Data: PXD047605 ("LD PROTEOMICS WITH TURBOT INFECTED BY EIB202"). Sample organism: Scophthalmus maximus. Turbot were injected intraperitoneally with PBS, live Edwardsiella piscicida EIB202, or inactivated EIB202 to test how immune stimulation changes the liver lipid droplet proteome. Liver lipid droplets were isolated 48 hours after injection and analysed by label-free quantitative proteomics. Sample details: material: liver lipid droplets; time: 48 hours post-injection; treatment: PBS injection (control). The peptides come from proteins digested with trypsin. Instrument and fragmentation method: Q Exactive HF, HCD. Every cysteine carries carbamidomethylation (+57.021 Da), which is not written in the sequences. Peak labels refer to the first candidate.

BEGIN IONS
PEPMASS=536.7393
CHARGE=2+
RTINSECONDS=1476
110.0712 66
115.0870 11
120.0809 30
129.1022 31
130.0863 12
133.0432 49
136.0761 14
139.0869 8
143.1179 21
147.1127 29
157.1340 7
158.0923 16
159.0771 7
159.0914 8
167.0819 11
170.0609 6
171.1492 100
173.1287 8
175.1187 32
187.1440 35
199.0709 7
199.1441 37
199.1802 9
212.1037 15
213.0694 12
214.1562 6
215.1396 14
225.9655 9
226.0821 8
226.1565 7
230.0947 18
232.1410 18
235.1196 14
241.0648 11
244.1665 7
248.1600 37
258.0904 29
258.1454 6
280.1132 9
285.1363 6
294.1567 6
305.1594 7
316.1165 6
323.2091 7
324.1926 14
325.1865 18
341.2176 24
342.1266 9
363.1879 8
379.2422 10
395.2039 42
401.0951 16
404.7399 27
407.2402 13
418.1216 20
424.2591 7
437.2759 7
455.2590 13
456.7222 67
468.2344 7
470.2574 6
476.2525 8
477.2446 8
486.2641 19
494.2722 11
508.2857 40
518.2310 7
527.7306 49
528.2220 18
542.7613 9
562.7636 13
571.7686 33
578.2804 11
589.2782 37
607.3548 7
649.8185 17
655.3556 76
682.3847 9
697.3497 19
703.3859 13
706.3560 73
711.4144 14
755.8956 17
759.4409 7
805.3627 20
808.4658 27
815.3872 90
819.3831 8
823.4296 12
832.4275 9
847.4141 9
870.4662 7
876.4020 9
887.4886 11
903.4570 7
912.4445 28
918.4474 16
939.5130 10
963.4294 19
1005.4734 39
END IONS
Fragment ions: 175.1187 y1+, 232.1410 y2+, 395.2039 y3+, 508.2857 y4+, 655.3556 y5+, 815.3872 y6+, 912.4445 y7+, 456.7222 y7++, 258.0904 b2+, 418.1216 b3+, 158.0923 y1-NH3+, 133.0432 a1+, 230.0947 a2+, 527.7306 precursor-H2O++, 528.2220 precursor-NH3++, 120.0809 imm F, 136.0761 imm Y
Putative peptide: CPCFIYGR (confidence 0.99)
Modified residues: only the fixed ones
Elemental formula: C47H69N13O12S2
Precursor mass error: +1.0 ppm
Explained intensity: 33%
Backbone bonds with an ion: 7 of 7
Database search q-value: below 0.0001
Order not fixed by the main ion series: none
Likely interfering peptide: VVLGVHSLSEPEDTK [z=3] - 147.1127 y1+, 199.1441 b2+, 248.1600 y2+, 363.1879 y3+, 589.2782 y5+, 805.3627 y7+, 918.4474 y8+, 1005.4734 y9+